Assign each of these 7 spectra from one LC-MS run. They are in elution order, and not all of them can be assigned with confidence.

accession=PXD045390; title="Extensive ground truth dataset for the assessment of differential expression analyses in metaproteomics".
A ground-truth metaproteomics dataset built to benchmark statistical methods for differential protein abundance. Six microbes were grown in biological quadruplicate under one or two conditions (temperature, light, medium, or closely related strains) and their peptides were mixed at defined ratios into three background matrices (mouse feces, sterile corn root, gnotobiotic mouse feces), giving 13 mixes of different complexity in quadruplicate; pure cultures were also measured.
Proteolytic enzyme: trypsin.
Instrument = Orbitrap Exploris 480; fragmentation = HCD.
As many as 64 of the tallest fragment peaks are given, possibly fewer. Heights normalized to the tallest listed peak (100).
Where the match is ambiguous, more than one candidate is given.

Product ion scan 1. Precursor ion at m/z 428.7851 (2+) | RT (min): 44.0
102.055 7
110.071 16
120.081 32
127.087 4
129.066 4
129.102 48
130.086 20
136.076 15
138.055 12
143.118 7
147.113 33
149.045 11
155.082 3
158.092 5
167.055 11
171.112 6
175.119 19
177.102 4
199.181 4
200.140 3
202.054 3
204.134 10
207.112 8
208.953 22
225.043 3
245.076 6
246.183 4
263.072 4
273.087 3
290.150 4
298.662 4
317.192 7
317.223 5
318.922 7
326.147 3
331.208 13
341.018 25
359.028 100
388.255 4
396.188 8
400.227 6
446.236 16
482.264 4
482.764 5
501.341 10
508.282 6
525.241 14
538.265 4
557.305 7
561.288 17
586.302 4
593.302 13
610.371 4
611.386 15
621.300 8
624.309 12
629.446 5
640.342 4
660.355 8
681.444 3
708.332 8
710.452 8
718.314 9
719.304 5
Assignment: GGLKIAAVK
Certainty: 99%
Close rivals: none found
Elemental formula: C39H73N11O10 | Residues the ladder does not order: G1-L3
Fragment matches:
* 129.102 = y(1)-H2O
* 130.086 = y(1)-NH3
* 147.113 = y(1)
* 200.140 = a(3)
* 246.183 = y(2)
* 317.223 = y(3)
* 388.255 = y(4)
* 501.341 = y(5)
* 611.386 = b(7)
* 629.446 = y(6)
* 710.452 = b(8)
Likely also present: M(+15.99)DFEAAR, 2+, precursor 428.19. Ions: y(1) 175.119, b(2) 263.072, y(3) 317.192, y(4) 446.236, y(5) 593.302, y(6) 708.332

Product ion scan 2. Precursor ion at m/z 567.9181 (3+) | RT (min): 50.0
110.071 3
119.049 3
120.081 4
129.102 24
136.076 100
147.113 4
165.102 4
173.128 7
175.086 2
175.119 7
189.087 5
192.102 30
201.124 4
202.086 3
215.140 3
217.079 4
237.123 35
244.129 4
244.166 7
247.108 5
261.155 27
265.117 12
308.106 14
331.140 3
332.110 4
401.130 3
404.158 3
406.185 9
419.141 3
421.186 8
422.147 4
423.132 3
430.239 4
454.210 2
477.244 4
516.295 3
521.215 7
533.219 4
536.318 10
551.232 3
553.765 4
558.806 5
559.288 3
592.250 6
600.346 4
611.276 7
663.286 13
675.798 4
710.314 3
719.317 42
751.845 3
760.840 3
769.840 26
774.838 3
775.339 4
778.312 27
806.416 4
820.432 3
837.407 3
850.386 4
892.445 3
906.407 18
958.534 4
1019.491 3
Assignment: YTSEDSLKDAADC(+57.02)AR
Certainty: 99%
Close rivals: none found
Elemental formula: C68H108N20O29S | Residues the ladder does not order: C13-A14
Fragment matches:
* 136.076 = immonium Y
* 173.128 = internal SL-CO
* 175.119 = y(1)
* 189.087 = internal TS
* 201.124 = internal SL
* 217.079 = internal SE
* 237.123 = a(2)
* 244.129 = internal KD
* 247.108 = b(2)-H2O
* 265.117 = b(2)
* 332.110 = internal SED
* 406.185 = y(3)
* 419.141 = internal SEDS
* 521.215 = y(4)
* 553.765 = y(10)^2
* 592.250 = y(5)
* 611.276 = y(11)^2
* 663.286 = y(6)
* 675.798 = y(12)^2
* 710.314 = y(13)-H2O^2
* 719.317 = y(13)^2
* 760.840 = y(14)-H2O^2
* 769.840 = y(14)^2
* 778.312 = y(7)
* 906.407 = y(8)
* 1019.491 = y(9)

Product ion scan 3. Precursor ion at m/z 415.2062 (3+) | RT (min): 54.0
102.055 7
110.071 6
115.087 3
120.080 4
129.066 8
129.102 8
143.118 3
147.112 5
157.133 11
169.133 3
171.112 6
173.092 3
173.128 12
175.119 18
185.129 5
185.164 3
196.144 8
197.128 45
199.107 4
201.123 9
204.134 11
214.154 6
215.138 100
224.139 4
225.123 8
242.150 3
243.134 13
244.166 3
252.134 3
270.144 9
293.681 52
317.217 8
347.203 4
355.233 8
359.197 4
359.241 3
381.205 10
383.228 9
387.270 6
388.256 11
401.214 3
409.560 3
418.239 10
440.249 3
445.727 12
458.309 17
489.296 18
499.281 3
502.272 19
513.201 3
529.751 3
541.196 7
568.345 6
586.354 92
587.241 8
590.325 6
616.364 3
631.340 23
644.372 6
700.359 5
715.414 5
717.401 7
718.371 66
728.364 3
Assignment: HC(+57.02)GWLTAATAR
Certainty: 90%
Close rivals: none found
Elemental formula: C53H82N18O15S | Residues the ladder does not order: H1-W4, T6-A7, T9-A10
Fragment matches:
* 110.071 = immonium H
* 175.119 = y(1)
* 347.203 = y(3)
* 401.214 = y(4)-NH3
* 418.239 = y(4)
* 513.201 = a(4)
* 541.196 = b(4)
* 590.325 = y(6)

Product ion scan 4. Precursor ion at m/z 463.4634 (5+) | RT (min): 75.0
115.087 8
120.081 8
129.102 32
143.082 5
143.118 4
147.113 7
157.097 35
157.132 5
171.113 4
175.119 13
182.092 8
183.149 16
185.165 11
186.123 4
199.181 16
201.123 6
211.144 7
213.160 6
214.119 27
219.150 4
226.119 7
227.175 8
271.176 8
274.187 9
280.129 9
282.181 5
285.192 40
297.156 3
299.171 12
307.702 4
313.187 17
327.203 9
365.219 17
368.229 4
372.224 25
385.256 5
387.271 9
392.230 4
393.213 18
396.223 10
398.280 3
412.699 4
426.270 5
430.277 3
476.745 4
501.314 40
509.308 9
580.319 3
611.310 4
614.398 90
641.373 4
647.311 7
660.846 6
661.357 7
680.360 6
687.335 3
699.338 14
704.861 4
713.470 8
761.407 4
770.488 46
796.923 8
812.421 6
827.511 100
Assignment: AAGVPIIVAINKVDKHEADPQK
Certainty: 90%
Close rivals: none found
Elemental formula: C103H173N29O31 | Residues the ladder does not order: G3-V4, I7-V8, N11-D14, E17-D19, P20-Q21
Fragment matches:
* 115.087 = a(2)
* 129.102 = y(1)-H2O
* 143.082 = b(2)
* 147.113 = y(1)
* 182.092 = b(3)-H2O
* 271.176 = a(4)
* 299.171 = b(4)
* 368.229 = a(5)
* 372.224 = y(3)
* 396.223 = b(5)
* 412.699 = y(7)^2
* 476.745 = y(8)^2
* 509.308 = b(6)
* 687.335 = y(6)
* 704.861 = y(12)^2
* 761.407 = y(13)^2
* 796.923 = y(14)^2
Likely also present: VGGVLNIVR, 2+, precursor 463.79. Ions: b(2) 157.097, y(1) 175.119, b(3) 214.119, y(2) 274.187, b(4) 313.187, y(3) 387.271, b(5) 426.270, y(4) 501.314, y(5) 614.398, y(6) 713.470, y(7) 770.488, y(8) 827.511

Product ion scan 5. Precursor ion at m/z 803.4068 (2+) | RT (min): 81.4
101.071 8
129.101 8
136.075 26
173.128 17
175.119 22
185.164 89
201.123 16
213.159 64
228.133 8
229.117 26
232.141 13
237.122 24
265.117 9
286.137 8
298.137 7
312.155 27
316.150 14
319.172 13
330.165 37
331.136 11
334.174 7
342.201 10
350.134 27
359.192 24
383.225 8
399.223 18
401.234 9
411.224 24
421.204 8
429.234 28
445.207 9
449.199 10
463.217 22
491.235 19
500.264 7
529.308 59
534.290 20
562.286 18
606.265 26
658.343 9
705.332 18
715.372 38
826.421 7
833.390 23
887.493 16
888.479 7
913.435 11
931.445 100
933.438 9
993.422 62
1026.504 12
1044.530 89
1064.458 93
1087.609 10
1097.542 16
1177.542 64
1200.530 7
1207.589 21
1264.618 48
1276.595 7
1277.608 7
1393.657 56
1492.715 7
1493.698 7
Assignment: IVEGYLESGEPLGSR
Certainty: 99%
Close rivals: none found
Elemental formula: C70H112N18O25 | Residues the ladder does not order: E7-S8, G9-E10, P11-L12, G13-S14
Fragment matches:
* 136.075 = immonium Y
* 175.119 = y(1)
* 185.164 = a(2)
* 201.123 = internal VE-CO
* 213.159 = b(2)
* 229.117 = internal VE
* 286.137 = internal VEG
* 312.155 = internal LES-H2O
* 319.172 = y(3)
* 330.165 = internal LES
* 334.174 = internal GYL
* 342.201 = b(3)
* 350.134 = internal EGY
* 399.223 = b(4)
* 449.199 = internal VEGY
* 463.217 = internal EGYL
* 529.308 = y(5)
* 534.290 = a(5)
* 562.286 = b(5)
* 715.372 = y(7)
* 913.435 = y(9)-H2O
* 931.445 = y(9)
* 1044.530 = y(10)
* 1207.589 = y(11)
* 1264.618 = y(12)
* 1393.657 = y(13)
* 1492.715 = y(14)

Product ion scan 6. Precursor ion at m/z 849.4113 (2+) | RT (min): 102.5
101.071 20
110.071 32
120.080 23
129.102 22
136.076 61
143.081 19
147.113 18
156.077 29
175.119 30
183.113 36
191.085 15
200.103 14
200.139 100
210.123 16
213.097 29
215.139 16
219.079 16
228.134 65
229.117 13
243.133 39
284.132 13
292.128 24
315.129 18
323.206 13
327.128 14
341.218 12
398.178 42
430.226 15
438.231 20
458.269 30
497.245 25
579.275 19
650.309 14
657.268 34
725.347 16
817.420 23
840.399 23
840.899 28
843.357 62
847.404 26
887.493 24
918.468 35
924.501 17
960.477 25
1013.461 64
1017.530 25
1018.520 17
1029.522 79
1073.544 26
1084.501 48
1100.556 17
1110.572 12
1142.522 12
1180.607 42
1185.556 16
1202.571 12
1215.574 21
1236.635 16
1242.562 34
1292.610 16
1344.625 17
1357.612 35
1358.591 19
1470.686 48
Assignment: AQDFYLIMTNAPGEK
Certainty: 99%
Close rivals: none found
Elemental formula: C76H116N18O24S | Residues the ladder does not order: A1-Q2, Y5-L6, M8-A11, P12-E14
Fragment matches:
* 101.071 = immonium Q
* 120.080 = immonium F
* 129.102 = y(1)-H2O
* 136.076 = immonium Y
* 147.113 = y(1)
* 200.103 = b(2)
* 315.129 = b(3)
* 430.226 = y(4)
* 840.399 = parent-H2O^2
* 840.899 = parent-NH3^2
* 847.404 = y(8)
* 960.477 = y(9)
* 1236.635 = y(11)

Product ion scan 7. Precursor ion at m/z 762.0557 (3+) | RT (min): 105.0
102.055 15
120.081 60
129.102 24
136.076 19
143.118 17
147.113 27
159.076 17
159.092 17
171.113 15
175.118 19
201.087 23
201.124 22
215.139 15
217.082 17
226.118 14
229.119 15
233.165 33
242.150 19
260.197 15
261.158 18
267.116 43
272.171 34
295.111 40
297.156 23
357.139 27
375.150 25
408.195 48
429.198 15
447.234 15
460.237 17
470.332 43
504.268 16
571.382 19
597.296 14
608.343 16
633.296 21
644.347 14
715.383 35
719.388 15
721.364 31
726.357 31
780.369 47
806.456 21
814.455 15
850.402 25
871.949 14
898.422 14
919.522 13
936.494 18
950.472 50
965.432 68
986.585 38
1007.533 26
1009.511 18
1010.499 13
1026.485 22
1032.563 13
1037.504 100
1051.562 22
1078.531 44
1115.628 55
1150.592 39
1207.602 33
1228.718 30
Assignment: ADHFQLWQPQAFVAAQAQAR selected as M+1
Certainty: 75%
Close rivals: none found
Fragment matches:
* 120.081 = immonium F
* 159.076 = a(2)
* 159.092 = immonium W
* 175.118 = y(1)
* 644.347 = y(6)
* 715.383 = y(7)
* 726.357 = b(12)-H2O^2
* 814.455 = y(8)
* 898.422 = b(7)
* 1010.499 = b(18)-H2O^2
* 1026.485 = b(8)
* 1032.563 = y(10)
Likely also present: M(+15.99)FLESNTLTPILK, 2+, precursor 761.91. Ions: y(1) 147.113, y(2) 260.197, b(2) 295.111, b(3) 408.195, y(4) 470.332, y(5) 571.382, y(9) 986.585, y(10) 1115.628, y(11) 1228.718